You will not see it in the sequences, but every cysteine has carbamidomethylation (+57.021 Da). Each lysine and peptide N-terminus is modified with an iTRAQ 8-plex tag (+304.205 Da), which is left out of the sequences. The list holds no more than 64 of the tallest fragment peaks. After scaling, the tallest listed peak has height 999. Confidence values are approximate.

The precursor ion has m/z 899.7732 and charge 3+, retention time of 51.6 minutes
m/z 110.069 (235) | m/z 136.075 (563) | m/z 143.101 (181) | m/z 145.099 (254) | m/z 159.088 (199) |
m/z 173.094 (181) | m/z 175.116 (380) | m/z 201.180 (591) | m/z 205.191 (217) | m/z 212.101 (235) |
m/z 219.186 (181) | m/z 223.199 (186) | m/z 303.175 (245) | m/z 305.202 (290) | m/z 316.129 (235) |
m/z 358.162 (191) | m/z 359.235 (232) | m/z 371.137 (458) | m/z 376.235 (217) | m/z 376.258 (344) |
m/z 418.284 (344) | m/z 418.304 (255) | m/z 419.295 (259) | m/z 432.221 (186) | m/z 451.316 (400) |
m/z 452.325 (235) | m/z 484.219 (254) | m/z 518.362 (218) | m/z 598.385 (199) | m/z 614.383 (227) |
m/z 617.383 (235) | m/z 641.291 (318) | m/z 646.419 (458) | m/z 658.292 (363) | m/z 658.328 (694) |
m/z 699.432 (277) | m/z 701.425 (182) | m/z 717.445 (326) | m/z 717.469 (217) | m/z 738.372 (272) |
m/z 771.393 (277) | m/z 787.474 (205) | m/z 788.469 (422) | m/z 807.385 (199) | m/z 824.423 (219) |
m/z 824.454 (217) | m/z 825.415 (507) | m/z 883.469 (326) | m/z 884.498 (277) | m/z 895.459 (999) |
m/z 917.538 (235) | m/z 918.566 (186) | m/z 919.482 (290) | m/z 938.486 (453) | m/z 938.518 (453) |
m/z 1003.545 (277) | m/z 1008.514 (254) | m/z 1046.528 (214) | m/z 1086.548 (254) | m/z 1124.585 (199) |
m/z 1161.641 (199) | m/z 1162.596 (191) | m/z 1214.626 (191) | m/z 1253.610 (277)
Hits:
1. GGSTMSLWEVMQSDLIPEEQR, probability 99%
Chemical formula: C108[13C]7H185N30[15N]O39S2; Precursor error: -4.3 ppm; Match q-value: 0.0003; Taxon: Felis catus; Neutral mass: 2696.298 Da
Ions assigned:
m/z 110.069 (235) = unassigned | m/z 136.075 (563) = unassigned | m/z 143.101 (181) = unassigned | m/z 145.099 (254) = unassigned | m/z 159.088 (199) = unassigned |
m/z 173.094 (181) = unassigned | m/z 175.116 (380) = y1 | m/z 201.180 (591) = unassigned | m/z 205.191 (217) = unassigned | m/z 212.101 (235) = unassigned |
m/z 219.186 (181) = unassigned | m/z 223.199 (186) = unassigned | m/z 303.175 (245) = y2 | m/z 305.202 (290) = unassigned | m/z 316.129 (235) = unassigned |
m/z 358.162 (191) = unassigned | m/z 359.235 (232) = unassigned | m/z 371.137 (458) = unassigned | m/z 376.235 (217) = unassigned | m/z 376.258 (344) = unassigned |
m/z 418.284 (344) = unassigned | m/z 418.304 (255) = unassigned | m/z 419.295 (259) = unassigned | m/z 432.221 (186) = y3 | m/z 451.316 (400) = unassigned |
m/z 452.325 (235) = unassigned | m/z 484.219 (254) = unassigned | m/z 518.362 (218) = unassigned | m/z 598.385 (199) = unassigned | m/z 614.383 (227) = unassigned |
m/z 617.383 (235) = unassigned | m/z 641.291 (318) = y5-NH3 | m/z 646.419 (458) = unassigned | m/z 658.292 (363) = unassigned | m/z 658.328 (694) = y5 |
m/z 699.432 (277) = unassigned | m/z 701.425 (182) = unassigned | m/z 717.445 (326) = unassigned | m/z 717.469 (217) = unassigned | m/z 738.372 (272) = b5 |
m/z 771.393 (277) = y6 | m/z 787.474 (205) = unassigned | m/z 788.469 (422) = unassigned | m/z 807.385 (199) = b6-H2O | m/z 824.423 (219) = unassigned |
m/z 824.454 (217) = unassigned | m/z 825.415 (507) = b6 | m/z 883.469 (326) = unassigned | m/z 884.498 (277) = y7 | m/z 895.459 (999) = unassigned |
m/z 917.538 (235) = unassigned | m/z 918.566 (186) = unassigned | m/z 919.482 (290) = unassigned | m/z 938.486 (453) = b7 | m/z 938.518 (453) = unassigned |
m/z 1003.545 (277) = unassigned | m/z 1008.514 (254) = unassigned | m/z 1046.528 (214) = unassigned | m/z 1086.548 (254) = y9 | m/z 1124.585 (199) = b8 |
m/z 1161.641 (199) = unassigned | m/z 1162.596 (191) = unassigned | m/z 1214.626 (191) = unassigned | m/z 1253.610 (277) = b9

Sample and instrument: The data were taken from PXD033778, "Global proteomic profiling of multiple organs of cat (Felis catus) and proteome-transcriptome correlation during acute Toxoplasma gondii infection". Source organism: Felis catus. Digestion was done with trypsin. Mass spectrometer used: TripleTOF 5600.